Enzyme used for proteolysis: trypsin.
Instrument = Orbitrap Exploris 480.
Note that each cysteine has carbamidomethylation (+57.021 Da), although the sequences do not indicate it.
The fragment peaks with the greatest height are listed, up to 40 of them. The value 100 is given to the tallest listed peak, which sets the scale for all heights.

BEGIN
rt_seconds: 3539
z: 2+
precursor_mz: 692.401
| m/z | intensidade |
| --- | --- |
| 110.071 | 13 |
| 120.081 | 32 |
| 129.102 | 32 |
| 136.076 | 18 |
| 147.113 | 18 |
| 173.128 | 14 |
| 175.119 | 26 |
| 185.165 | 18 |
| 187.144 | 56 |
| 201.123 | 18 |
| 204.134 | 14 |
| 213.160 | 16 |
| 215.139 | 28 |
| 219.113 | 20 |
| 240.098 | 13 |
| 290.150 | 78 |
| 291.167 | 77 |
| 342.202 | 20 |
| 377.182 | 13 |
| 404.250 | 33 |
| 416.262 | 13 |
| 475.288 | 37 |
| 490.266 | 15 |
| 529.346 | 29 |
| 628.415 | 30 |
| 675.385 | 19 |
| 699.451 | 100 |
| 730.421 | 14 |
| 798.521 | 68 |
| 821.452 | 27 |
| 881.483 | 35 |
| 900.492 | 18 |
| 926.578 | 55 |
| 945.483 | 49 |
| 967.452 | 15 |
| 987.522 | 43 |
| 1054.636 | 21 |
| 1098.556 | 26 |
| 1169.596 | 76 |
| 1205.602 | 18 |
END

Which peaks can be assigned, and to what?
y1: 175.119
y3: 416.262
y4: 529.346
y5: 628.415
y6: 699.451
y7: 798.521
y8: 926.578
y9: 1054.636
b2: 201.123
a2: 173.128

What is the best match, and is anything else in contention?
1) LSEQQVAVIQLR (almost certain, 99%)

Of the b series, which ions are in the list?
b2.

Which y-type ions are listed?
y1, y3, y4, y5, y6, y7, y8 and y9.

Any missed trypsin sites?
Zero.

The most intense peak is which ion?
It is y6 at m/z 699.451: the last 6 residues (AVIQLR), charge 1+.